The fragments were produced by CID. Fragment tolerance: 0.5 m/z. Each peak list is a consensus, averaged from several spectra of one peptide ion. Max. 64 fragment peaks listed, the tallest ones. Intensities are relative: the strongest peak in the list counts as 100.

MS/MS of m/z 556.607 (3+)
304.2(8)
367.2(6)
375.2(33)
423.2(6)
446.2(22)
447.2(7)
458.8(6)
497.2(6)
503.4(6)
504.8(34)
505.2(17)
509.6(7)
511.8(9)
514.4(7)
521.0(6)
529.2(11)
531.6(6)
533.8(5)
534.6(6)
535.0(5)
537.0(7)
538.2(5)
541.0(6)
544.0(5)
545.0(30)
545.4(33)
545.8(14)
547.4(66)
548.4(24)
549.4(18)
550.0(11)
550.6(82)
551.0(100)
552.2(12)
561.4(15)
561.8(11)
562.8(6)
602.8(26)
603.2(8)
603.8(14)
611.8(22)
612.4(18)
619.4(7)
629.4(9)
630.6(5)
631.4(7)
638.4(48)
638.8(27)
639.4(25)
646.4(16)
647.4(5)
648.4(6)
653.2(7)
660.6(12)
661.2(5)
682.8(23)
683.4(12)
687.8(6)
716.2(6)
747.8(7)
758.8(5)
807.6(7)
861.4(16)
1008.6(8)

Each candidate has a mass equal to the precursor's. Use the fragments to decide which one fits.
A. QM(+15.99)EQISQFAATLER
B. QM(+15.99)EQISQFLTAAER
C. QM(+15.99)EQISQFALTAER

The peptide is QM(+15.99)EQISQFLTAAER (B). How many b and y ions does each candidate match? 7 for A, 10 for B and 8 for C.

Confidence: almost certain, 99%
Peak labels: 551.0 [prec-18^3+], 547.4 [y5], 638.4 [b11-18^2+], 504.8 [b8^2+], 375.2 [y3], 602.8 [b10-18^2+], 548.4 [y5 iso1], 682.8 [b12^2+], 611.8 [b10^2+], 446.2 [y4], 646.4 [b5], 861.4 [b7], 561.4 [b9^2+], 660.6 [y6], 511.8 [y9^2+], 629.4 [b5-17], 304.2 [y2], 1008.6 [b8], 447.2 [y4 iso1], 807.6 [y7]